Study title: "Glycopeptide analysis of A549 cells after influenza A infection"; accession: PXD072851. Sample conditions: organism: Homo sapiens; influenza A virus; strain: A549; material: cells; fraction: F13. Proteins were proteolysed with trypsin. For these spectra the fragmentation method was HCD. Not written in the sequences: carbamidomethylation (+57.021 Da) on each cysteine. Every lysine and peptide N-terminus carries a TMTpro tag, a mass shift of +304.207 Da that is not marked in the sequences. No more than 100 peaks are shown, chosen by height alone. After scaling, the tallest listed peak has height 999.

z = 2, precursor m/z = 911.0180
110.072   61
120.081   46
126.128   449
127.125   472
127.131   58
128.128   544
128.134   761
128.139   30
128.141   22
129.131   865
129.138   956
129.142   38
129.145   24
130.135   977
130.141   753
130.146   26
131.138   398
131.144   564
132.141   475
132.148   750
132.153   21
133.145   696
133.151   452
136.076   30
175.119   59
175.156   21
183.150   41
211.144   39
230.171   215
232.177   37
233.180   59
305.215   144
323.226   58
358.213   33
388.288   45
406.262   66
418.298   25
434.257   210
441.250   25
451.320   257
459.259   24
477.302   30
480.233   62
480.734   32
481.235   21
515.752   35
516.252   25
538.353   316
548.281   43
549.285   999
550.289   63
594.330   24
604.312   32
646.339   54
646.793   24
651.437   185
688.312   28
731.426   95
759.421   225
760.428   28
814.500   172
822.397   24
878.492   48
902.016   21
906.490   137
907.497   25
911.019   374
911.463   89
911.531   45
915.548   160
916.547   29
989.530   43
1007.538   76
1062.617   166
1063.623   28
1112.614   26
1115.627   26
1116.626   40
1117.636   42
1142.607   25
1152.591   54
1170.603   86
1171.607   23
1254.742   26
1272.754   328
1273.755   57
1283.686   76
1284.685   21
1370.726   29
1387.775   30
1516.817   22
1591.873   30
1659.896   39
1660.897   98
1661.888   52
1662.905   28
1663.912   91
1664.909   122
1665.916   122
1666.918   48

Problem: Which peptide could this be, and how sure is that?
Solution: EDPIFTYLSK [secure]

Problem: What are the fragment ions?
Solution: imm(F) at 120.081, tag reporter at 126.128, tag reporter at 127.125, tag reporter at 127.131, tag reporter at 128.128, tag reporter at 128.134, tag reporter at 128.139, tag reporter at 128.141, tag reporter at 129.131, tag reporter at 129.138, tag reporter at 129.142, tag reporter at 129.145, tag reporter at 130.135, tag reporter at 130.141, tag reporter at 130.146, tag reporter at 131.138, tag reporter at 131.144, tag reporter at 132.141, tag reporter at 132.148, tag reporter at 132.153, tag reporter at 133.145, tag reporter at 133.151, imm(Y) at 136.076, internal PI-CO at 183.150, internal PI at 211.144, intact tag at 305.215, internal PIF at 358.213, a1 at 406.262, b1 at 434.257, y1 at 451.320, internal PIFT at 459.259, y2 at 538.353, b2 at 549.285, b2 isotope at 550.289, b3 at 646.339, y3 at 651.437, a4 at 731.426, b4 at 759.421, b4 isotope at 760.428, y4 at 814.500, a5 at 878.492, precursor-H2O 2+ at 902.016, b5 at 906.490, b5 isotope at 907.497, precursor 2+ at 911.019, y5 at 915.548, y5 isotope at 916.547, b6-H2O at 989.530, b6 at 1007.538, y6 at 1062.617, y6 isotope at 1063.623, a7 at 1142.607, b7-H2O at 1152.591, b7 at 1170.603, b7 isotope at 1171.607, y8-H2O at 1254.742, y8 at 1272.754, y8 isotope at 1273.755, b8 at 1283.686, b8 isotope at 1284.685, b9 at 1370.726, y9 at 1387.775

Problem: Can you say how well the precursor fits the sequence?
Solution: Theoretical m/z = 911.0181, thus error = -0.1 ppm.

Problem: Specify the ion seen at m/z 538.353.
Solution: m/z 538.353 represents y2, namely the last 2 residues (SK), charge 1+.

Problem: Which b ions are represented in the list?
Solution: b1, b2, b3, b4, b5, b6, b7, b8 and b9.

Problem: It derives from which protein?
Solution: Tetratricopeptide repeat protein 17 (TTC17, Q96AE7, Homo sapiens), residues 193 to 202.